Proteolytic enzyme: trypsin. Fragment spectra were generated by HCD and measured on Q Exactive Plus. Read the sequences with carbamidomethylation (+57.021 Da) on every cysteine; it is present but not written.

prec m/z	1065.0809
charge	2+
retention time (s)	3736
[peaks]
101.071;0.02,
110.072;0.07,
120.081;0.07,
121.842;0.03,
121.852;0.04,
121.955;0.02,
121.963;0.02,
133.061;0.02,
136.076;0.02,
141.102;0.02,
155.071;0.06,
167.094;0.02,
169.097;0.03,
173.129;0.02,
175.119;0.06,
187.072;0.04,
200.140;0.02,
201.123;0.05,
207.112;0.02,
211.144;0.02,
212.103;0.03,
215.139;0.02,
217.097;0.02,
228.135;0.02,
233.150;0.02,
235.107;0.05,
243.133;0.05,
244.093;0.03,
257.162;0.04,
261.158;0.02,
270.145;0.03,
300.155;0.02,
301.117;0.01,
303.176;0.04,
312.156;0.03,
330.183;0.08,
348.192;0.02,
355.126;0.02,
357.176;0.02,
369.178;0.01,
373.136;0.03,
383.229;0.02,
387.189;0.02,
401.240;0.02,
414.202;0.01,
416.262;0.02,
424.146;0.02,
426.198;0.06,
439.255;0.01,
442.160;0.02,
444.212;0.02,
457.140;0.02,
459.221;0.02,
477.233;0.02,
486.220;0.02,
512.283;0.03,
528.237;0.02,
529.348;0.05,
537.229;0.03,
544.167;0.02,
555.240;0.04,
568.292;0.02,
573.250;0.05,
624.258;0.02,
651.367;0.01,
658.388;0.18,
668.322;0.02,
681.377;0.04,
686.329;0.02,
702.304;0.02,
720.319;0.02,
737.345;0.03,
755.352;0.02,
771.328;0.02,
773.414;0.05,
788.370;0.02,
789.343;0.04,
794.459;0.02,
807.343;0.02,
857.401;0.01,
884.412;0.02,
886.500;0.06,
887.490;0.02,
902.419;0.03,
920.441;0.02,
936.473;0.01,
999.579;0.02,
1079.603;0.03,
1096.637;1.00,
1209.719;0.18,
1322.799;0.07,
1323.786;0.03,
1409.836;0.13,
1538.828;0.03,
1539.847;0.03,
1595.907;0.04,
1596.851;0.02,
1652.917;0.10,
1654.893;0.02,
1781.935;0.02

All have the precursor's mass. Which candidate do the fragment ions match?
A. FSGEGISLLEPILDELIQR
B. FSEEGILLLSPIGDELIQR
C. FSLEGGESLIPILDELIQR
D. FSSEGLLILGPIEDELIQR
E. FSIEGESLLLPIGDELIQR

Best fit: C

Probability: 0.99
What each peak is:
Imm-Q	101.071
Imm-F	120.081
int. SL-CO	173.129
y1	175.119
int. EG	187.072
int. SL	201.123
a2	207.112
int. IP	211.144
int. LE-CO	215.139
b2-H2O	217.097
b2	235.107
int. LE	243.133
int. EGG	244.093
int. LEG	300.155
y2	303.176
b3-H2O	330.183
b3	348.192
int. LEGG	357.176
int. EGGE	373.136
int. SLEG	387.189
y3	416.262
int. PILD	439.255
b4-H2O	459.221
b4	477.233
y4	529.348
y5	658.388
int. PILDEL	681.377
b7-H2O	702.304
b7	720.319
y6	773.414
b8-H2O	789.343
b8	807.343
y7	886.500
b9-H2O	902.419
b9	920.441
y8	999.579
y9-NH3	1079.603
y9	1096.637
y10	1209.719
y11	1322.799
y12	1409.836
y14	1595.907
y15	1652.917